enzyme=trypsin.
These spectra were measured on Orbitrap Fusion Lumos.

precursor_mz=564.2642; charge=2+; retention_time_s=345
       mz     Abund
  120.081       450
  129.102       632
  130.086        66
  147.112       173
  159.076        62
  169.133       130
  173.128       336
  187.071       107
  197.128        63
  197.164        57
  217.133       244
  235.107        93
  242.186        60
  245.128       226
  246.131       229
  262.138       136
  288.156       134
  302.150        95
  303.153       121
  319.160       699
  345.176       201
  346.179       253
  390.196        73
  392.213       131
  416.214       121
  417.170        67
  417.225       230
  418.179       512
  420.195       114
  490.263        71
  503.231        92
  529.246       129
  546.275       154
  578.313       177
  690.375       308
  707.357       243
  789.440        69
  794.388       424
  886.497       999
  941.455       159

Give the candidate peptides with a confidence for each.
1. ADFSESVSGTK, 99%

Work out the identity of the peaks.
129.102 is y1-H2O, 120.081 is imm. F, 794.388 is y8, 707.357 is y7, 345.176 is y7-H2O²⁺, 578.313 is y6, 147.112 is y1, 941.455 is y9, 288.156 is y3-NH3, 392.213 is y4, 187.071 is b2, 130.086 is y1-NH3, 159.076 is a2

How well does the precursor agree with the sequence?
With a calculated m/z of 564.2644, the error comes to -0.3 ppm.